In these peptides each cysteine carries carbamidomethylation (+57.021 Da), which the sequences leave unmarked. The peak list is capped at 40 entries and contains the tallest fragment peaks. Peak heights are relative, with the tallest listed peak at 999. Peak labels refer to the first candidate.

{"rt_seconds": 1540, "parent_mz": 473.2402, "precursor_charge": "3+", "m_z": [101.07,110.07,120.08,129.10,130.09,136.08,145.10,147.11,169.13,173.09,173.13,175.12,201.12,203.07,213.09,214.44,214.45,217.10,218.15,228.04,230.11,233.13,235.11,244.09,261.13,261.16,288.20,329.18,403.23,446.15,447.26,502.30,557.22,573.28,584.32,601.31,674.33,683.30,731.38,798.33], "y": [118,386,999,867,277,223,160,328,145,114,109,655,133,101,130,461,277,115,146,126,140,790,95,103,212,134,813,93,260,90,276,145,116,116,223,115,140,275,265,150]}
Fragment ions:
147.11  y1+ +K
218.15  y2+ +A
447.26  y4+ +TQ
584.32  y5+ +H
731.38  y6+ +F
129.10  y1-H2O+
130.09  y1-NH3+
201.12  y2-NH3+
329.18  y3-NH3+
557.22  b5-NH3+
446.15  int. DSDQ
101.07  Q immonium
110.07  H immonium
120.08  F immonium
Leading candidate: KDSDQIFHTQAK
ID confidence: probable, 90%
Chemical formula: C61H96N18O21; Calculated monoisotopic mass: 1416.6997 Da; Mass error: -0.7 ppm; Cleavages seen: 5 of 11; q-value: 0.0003; Protein match: Probable ATP-dependent RNA helicase DHX34 (DHX34, Q14147); Organism: Homo sapiens; Order not shown by the fragments: K1-I6, T9-Q10

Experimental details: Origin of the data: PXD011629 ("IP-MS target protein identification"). Monoclonal antibodies were used to immunoprecipitate their target proteins from cell culture extracts, maize or zebrafish tissue lysates. The specific bands, identified by comparison with a negative antibody control on SDS-PAGE and Western blot, were excised and analysed by LC-MS/MS to identify the antigen. Antibody cross-linked to CNBr-activated Sepharose 4B, pull-down from membrane or nuclear extracts; target band excised from Coomassie-stained SDS-PAGE, in-gel digested; LC-MS/MS on Q Exactive or LTQ Orbitrap Velos. Recorded for this sample: material: SDS-PAGE gel band of immunoprecipitate; treatment: immunoprecipitation with monoclonal antibody; extract: antibody pull-down, in-gel digest. Proteolysis was carried out with trypsin. MS/MS fragmentation: HCD.